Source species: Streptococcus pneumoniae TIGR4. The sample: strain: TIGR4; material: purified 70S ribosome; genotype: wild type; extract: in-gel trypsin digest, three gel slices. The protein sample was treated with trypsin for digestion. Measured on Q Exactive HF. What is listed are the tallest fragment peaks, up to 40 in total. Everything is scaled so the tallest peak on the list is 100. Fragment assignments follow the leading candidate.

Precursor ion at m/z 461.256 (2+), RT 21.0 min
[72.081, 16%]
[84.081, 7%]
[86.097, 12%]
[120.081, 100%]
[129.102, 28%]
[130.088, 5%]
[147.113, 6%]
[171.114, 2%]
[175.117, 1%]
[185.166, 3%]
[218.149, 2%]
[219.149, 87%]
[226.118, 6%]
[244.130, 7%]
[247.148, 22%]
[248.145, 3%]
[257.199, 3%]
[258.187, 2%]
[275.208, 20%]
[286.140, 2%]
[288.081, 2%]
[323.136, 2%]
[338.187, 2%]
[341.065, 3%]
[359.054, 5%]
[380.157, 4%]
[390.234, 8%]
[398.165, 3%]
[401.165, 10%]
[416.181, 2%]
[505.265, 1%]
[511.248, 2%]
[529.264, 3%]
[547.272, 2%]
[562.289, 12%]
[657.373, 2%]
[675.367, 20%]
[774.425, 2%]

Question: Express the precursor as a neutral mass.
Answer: 920.497 Da, which is the difference m/z − 1.00728 multiplied by 2.

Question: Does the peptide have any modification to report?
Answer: No, none to report.

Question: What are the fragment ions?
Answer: y1 at 147.11 | y2 at 275.21 | y3 at 390.23 | y4 at 505.27 | y5 at 562.29 | y6 at 675.37 | y6++ at 338.19 | y7 at 774.43 | b2 at 247.15 | y1-H2O at 129.10 | y1-NH3 at 130.09 | y2-H2O at 257.20 | y4-H2O++ at 244.13 | a2 at 219.15 | LG internal at 171.11 | LGD internal at 286.14 | GDD internal at 288.08 | LGDD internal at 401.17 | GDDK internal at 416.18 | imm(V) at 72.08 | imm(K-NH3) at 84.08 | imm(L/I) at 86.10 | imm(F) at 120.08

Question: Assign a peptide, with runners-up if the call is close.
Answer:
1) FVLGDDKK 99%

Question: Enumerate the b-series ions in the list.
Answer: b2.

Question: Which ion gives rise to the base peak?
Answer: The peak at m/z 120.081 belongs to imm(F), i.e. the immonium ion of phenylalanine.